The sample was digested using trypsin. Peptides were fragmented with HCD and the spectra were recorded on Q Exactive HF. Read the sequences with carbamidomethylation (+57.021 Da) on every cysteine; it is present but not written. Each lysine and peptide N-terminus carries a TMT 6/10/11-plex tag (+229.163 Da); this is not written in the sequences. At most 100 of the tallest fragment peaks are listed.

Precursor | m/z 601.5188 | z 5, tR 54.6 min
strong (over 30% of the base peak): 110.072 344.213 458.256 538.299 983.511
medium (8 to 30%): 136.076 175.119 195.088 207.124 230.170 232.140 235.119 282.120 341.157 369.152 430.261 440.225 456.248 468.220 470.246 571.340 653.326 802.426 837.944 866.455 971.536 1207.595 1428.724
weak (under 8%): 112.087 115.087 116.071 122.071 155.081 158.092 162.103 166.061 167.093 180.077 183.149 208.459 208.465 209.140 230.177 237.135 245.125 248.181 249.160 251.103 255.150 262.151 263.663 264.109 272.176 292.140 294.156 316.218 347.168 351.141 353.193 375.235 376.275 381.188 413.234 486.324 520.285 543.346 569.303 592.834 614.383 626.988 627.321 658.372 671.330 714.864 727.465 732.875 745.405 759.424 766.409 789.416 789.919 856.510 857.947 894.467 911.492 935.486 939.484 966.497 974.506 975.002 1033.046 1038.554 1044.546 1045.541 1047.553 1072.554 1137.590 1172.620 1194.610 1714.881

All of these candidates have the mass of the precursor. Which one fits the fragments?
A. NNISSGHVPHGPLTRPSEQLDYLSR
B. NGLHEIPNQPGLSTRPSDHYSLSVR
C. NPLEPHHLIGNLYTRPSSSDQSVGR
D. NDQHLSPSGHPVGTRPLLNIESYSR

A, that is, NNISSGHVPHGPLTRPSEQLDYLSR. Matching the b and y ions to the spectrum gives 23 for A, 3 for B, 3 for C and 3 for D.

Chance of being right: 0.99
Annotation:
- 175.119: y1
- 262.151: y2
- 375.235: y3
- 538.299: y4
- 653.326: y5
- 766.409: y6
- 894.467: y7
- 1207.595: y10
- 732.875: y12^2
- 789.416: y13^2
- 837.944: y14^2
- 866.455: y15^2
- 983.511: y17^2
- 1033.046: y18^2
- 344.213: b1
- 458.256: b2
- 571.340: b3
- 658.372: b4
- 745.405: b5
- 802.426: b6
- 939.484: b7
- 470.246: b7^2
- 1038.554: b8
- 158.092: y1-NH3
- 245.125: y2-NH3
- 520.285: y4-H2O
- 1714.881: y15-NH3
- 857.947: y15-NH3^2
- 974.506: y17-H2O^2
- 975.002: y17-NH3^2
- 316.218: a1
- 430.261: a2
- 543.346: a3
- 911.492: a7
- 155.081: int GP
- 167.093: int GH-CO
- 195.088: int GH
- 207.124: int PH-CO
- 209.140: int HV-CO
- 235.119: int PH
- 237.135: int HV
- 264.109: int SGH-H2O
- 282.120: int SGH
- 292.140: int PHG
- 294.156: int GHV
- 369.152: int SSGH
- 381.188: int SGHV
- 110.072: Imm-H
- 112.087: Imm-R-NH3
- 136.076: Imm-Y
- 230.170: tag ion
- 789.919: y13^2 isotope